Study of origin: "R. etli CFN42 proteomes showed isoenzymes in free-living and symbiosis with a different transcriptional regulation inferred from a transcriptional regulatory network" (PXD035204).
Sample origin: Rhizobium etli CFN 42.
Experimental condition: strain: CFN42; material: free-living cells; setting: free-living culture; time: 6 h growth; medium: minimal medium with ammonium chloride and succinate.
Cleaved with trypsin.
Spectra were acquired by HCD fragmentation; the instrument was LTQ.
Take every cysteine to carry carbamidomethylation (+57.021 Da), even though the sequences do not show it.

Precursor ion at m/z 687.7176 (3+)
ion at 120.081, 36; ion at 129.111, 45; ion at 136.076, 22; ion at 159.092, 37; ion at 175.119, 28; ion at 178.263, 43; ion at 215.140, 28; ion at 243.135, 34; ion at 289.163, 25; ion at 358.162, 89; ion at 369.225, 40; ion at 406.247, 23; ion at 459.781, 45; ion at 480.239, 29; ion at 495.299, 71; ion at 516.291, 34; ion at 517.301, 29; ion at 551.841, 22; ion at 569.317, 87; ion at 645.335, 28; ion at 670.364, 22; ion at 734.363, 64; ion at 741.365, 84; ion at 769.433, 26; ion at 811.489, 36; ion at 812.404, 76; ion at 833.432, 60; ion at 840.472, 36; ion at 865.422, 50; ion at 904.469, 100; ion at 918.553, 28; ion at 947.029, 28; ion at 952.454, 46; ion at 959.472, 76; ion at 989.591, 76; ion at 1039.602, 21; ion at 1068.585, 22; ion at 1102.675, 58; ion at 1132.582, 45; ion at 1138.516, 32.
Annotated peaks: 175.119 -> y1 +R; 569.317 -> y5; 741.365 -> y7 +GN[+0.9840]; 812.404 -> y8 +A; 959.472 -> y9 +F; 480.239 -> y9++; 947.029 -> y18++; 918.553 -> b9; 459.781 -> b9++; 989.591 -> b10 +A; 495.299 -> b10++; 1102.675 -> b11 +I; 551.841 -> b11++; 120.081 -> imm. F
Top hit: APAVNRPLVAIFAGN[+0.9840]HGVTR (fairly high, 90%)
Modified residues: deamidation on N15; Elemental formula: C92H149N29O25; Theoretical neutral mass: 2060.1279 Da; Mass error: +1.5 ppm; Bonds covered: 8 of 19; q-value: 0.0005; Species: Rhizobium etli